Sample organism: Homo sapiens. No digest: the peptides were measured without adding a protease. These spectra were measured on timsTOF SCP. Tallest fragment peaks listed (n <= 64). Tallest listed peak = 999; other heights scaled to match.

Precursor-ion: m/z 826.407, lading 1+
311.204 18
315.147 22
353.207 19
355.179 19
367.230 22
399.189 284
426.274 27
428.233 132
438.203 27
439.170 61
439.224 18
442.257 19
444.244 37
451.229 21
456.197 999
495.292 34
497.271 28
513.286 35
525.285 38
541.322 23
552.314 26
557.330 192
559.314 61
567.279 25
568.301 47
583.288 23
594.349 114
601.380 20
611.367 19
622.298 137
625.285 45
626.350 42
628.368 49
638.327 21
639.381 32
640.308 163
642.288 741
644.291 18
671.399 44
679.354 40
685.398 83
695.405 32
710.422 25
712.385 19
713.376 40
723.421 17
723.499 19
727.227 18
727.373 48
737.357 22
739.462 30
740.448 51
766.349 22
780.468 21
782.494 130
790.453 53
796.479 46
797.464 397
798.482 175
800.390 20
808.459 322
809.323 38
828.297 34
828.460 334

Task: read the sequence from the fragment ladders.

A neutral mass of 825.400 Da follows from the precursor at m/z 826.407 with charge 1+.

Start at 19.018 (water plus a proton) and follow the y series from the C-terminus:
y? 399.189: +380.171 = a gap, not read here
y? 456.197: +57.008 = G
y? 642.288: +186.091 = W
Remainder from the last y ion to MH+: 184.12 = a gap consistent with A + L/I

b series, reading in from the N-terminus, initial value a proton (1.007):
b? 428.233: +427.226 = a gap, not read here
b? 525.285: +97.052 = P
b? 640.308: +115.023 = D
b? 737.357: +97.049 = P
Last b ion to whole peptide (MH+, less water): 71.04 = A

Sequence with mass gaps: {184.12}WGPDPA.

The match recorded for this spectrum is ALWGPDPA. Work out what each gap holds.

184.12 = AL (calculated 184.121)
Calculated mass 825.402 Da; observed 825.400 Da.

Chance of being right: 99%
Annotated peaks: 399.189 [y4]; 456.197 [y5]; 642.288 [y6]; 428.233 [b4]; 525.285 [b5]; 640.308 [b6]; 737.357 [b7]; 438.203 [y5-H2O]; 622.298 [b6-H2O]